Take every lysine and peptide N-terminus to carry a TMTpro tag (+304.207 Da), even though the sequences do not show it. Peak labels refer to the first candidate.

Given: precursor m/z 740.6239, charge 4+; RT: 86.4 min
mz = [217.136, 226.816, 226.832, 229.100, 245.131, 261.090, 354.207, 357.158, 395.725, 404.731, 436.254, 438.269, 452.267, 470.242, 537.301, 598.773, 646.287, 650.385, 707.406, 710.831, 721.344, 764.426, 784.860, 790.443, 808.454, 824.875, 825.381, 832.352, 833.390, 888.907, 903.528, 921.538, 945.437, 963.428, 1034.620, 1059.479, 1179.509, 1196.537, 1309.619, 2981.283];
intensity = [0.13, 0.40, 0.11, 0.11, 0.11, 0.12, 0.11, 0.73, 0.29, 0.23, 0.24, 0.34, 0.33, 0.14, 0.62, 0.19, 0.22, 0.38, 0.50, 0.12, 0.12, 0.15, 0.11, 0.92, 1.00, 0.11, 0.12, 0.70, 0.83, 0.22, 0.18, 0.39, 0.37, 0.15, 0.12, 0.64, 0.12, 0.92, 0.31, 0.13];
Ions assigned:
| m/z | ion |
|---|---|
| 646.287 | y5 |
| 832.352 | y7 +GE |
| 945.437 | y8 +I |
| 1059.479 | y9 +N |
| 1196.537 | y10 +H |
| 598.773 | y10++ |
| 1309.619 | y11 +I |
| 784.860 | y13++ +MQ |
| 833.390 | y14++ +P |
| 963.428 | y16++ +ME |
| 436.254 | b1 +M |
| 537.301 | b2 +T |
| 650.385 | b3 +I |
| 707.406 | b4 +G |
| 808.454 | b5 +T |
| 921.538 | b6 +I |
| 1034.620 | b7 +L |
| 1179.509 | y10-NH3 |
| 710.831 | y12-NH3++ |
| 824.875 | y14-NH3++ |
| 888.907 | y15-H2O++ |
| 790.443 | b5-H2O |
| 903.528 | b6-H2O |
| 217.136 | internal-LM-CO |
| 229.100 | internal-PM |
| 245.131 | internal-LM |
| 261.090 | internal-ME |
| 357.158 | internal-PMQ |
| 470.242 | internal-PMQI |
| 721.344 | internal-PMQIHN |
| 825.381 | y14-NH3++ iso1 |
Proposed peptide: MTIGTILMEPMQIHNIGENNNER
ID confidence: confident, 99%
Lower-ranked matches: none found
Modifications: only the fixed ones | Chemical formula: C118[13C]7H208N34[15N]2O40S3 | Explained intensity: 84% | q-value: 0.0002 | Source protein: ABC-type dipeptide transport system, ATPase component (dppD, Q6MNM5) | Organism: Bdellovibrio bacteriovorus | Neutral mass: 2958.466 Da | Order not shown by the fragments: M8-E9, M11-Q12, G17-E18, N19-R23

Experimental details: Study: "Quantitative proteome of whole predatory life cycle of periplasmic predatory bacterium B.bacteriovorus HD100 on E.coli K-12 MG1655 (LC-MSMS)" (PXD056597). The material is from Bdellovibrio bacteriovorus HD100. Cell pellets boiled in SDS/DTT, SP3 cleanup, trypsin digestion, TMTpro 18-plex labelling with pooled reference, high-pH reversed-phase prefractionation into 9 pools, nano-LC C18 DDA on Orbitrap with HCD. Conditions of this sample: strain: HD100 and K-12 MG1655; material: cell pellet; genotype: wild type; medium: Ca/HEPES buffer. Proteins were cut into peptides with trypsin. Acquired on Orbitrap Fusion Lumos.